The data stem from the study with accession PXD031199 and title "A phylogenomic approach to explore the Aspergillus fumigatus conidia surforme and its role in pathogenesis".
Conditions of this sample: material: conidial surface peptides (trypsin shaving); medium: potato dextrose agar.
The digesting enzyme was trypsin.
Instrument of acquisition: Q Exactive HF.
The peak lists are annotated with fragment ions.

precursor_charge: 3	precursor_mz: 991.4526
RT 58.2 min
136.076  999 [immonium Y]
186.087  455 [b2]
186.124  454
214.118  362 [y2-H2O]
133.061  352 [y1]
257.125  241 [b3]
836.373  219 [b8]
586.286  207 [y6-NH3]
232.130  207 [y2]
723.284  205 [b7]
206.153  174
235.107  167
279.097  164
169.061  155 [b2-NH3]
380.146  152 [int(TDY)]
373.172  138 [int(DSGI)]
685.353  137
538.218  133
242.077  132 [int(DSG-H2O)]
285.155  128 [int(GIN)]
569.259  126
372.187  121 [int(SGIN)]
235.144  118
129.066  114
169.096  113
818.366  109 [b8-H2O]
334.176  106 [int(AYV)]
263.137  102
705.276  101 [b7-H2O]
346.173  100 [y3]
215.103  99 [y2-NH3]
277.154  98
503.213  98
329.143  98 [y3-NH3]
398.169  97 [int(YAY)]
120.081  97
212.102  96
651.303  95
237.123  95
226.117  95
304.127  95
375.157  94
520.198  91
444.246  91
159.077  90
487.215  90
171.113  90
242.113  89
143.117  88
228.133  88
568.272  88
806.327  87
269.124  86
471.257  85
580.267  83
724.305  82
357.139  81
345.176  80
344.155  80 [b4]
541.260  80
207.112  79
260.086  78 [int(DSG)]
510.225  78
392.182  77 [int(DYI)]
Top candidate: GQASTDYIYDTSAGAGTYAYVVDSGINVN
How sure: 90%
Also possible: -
Modified residues: none | Chemical formula: C129H190N32O49 | Monoisotopic mass: 2971.3359 Da | Mass error: +0.0 ppm | Matched intensity: 54% | Bond coverage: 8 of 28 | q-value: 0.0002 | Observed mass: 2971.336 Da | Order not shown by the fragments: G1-Q2, T5-Y7, Y9-I26